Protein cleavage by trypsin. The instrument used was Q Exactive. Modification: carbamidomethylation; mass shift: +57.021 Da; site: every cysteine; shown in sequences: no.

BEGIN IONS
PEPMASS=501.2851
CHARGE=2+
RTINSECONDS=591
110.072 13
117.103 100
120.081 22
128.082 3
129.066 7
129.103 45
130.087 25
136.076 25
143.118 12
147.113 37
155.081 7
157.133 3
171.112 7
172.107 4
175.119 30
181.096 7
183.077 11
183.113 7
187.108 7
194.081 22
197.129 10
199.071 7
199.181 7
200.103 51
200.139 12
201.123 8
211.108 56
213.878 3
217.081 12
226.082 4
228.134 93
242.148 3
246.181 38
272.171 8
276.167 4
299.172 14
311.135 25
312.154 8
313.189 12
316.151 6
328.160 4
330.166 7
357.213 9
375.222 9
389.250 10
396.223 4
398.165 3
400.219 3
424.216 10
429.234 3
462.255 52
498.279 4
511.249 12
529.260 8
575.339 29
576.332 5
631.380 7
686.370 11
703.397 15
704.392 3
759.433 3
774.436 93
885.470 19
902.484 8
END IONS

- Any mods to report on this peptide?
  Negative.

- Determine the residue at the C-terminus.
  Lysine, i.e. K.

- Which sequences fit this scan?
  VQAQISEVK
Certainty: high

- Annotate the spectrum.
  129.103 is y1-H2O; 130.087 is y1-NH3; 147.113 is y1; 172.107 is int(QA-CO); 183.113 is int(IS-H2O); 199.071 is int(SE-H2O); 200.103 is int(QA); 200.139 is a2; 201.123 is int(IS); 211.108 is b2-NH3; 217.081 is int(SE); 228.134 is b2; 242.148 is int(QI); 246.181 is y2; 299.172 is b3; 312.154 is int(ISE-H2O); 313.189 is int(AQI); 316.151 is int(SEV); 328.160 is int(QAQ); 330.166 is int(ISE); 357.213 is y3-H2O; 375.222 is y3; 400.219 is int(AQIS); 429.234 is int(ISEV); 462.255 is y4; 575.339 is y5; 686.370 is y6-NH3; 703.397 is y6; 774.436 is y7; 885.470 is y8-NH3

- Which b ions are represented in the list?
  b2 and b3.